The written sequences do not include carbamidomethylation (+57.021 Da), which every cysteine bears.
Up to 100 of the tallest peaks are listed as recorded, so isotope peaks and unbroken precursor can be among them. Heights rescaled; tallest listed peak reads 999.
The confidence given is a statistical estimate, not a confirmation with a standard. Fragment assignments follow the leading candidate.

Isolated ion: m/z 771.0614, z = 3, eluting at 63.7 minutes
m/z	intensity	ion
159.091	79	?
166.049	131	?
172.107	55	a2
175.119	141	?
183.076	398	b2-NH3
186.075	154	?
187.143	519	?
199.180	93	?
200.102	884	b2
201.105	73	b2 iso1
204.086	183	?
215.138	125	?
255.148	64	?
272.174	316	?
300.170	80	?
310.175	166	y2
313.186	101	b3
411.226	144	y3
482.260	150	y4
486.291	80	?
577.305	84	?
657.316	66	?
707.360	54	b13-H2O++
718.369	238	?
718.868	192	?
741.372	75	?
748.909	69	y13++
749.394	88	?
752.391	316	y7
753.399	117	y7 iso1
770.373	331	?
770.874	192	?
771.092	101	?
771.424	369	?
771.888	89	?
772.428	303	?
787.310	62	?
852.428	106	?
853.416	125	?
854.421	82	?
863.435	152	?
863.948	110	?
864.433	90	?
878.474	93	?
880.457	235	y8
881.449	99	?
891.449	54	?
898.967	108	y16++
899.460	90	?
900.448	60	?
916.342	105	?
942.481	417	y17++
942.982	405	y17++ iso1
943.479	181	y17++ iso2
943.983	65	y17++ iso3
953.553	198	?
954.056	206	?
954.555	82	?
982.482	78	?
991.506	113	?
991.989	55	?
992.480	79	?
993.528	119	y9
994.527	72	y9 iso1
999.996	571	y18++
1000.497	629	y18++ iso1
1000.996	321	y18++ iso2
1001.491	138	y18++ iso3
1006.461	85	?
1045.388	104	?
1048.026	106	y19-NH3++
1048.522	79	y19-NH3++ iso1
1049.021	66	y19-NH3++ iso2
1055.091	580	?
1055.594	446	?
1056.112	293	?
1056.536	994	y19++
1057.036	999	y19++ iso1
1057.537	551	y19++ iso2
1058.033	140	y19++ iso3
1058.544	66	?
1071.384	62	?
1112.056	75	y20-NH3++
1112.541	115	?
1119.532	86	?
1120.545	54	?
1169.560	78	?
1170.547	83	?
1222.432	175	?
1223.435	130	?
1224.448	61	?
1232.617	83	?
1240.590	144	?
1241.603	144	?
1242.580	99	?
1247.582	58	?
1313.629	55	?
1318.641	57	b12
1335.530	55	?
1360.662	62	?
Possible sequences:
* AQLDSANDRFSLLQGNVATYK	0.99
PTMs: none; Chemical formula: C100H159N29O34; Precursor error: +0.8 ppm; Bonds covered: 11 of 20; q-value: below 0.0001

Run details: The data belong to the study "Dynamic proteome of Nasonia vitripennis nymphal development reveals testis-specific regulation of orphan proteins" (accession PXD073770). Derived from Nasonia vitripennis. Enzyme: trypsin. Spectra from Q Exactive HF.